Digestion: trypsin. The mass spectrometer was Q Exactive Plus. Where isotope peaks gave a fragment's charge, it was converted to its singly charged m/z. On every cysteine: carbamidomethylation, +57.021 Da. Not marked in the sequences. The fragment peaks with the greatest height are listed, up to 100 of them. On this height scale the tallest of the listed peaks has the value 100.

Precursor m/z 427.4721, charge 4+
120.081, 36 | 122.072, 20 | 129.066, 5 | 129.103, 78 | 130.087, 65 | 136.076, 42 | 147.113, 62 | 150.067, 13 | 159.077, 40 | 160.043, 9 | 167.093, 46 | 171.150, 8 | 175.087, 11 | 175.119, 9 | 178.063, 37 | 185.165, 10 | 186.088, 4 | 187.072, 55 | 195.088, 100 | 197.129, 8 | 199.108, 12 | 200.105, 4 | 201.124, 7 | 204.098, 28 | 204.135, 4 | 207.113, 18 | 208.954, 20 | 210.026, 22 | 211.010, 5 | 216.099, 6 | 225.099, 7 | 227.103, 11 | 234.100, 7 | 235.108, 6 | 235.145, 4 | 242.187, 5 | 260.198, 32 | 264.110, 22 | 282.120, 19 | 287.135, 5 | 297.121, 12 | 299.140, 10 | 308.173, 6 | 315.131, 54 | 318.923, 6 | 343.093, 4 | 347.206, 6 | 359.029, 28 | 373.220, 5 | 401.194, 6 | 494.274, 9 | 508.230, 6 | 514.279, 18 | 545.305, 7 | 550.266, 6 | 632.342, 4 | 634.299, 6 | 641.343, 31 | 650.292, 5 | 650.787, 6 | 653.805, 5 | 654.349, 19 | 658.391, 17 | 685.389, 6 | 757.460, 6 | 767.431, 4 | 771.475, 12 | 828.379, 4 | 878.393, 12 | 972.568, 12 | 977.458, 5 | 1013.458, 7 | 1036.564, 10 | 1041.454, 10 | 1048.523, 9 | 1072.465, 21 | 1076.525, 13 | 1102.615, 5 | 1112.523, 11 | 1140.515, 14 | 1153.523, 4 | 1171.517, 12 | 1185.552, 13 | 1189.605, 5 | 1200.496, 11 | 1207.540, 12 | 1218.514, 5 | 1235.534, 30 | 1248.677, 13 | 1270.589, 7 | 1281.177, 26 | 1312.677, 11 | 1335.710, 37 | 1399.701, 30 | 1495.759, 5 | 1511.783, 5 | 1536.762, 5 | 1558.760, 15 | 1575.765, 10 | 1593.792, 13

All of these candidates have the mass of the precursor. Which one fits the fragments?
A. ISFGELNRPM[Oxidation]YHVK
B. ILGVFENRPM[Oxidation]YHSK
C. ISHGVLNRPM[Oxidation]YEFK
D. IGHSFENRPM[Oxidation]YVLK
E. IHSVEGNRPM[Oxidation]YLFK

D, IGHSFENRPM[Oxidation]YVLK.

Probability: 0.98
Ion assignments: 120.08: Imm-F, 129.10: y1-18, 130.09: y1-17, 136.08: Imm-Y, 147.11: y1, 242.19: y2-18, 260.20: y2, 264.11: internal GHS-18, 282.12: internal GHS, 308.17: b3, 972.57: y8-64, 1036.56: y8, 1185.55: b10, 1248.68: y10-64, 1312.68: y10, 1335.71: y11-64, 1399.70: y11, 1536.76: y12, 1575.77: y13-18, 1593.79: y13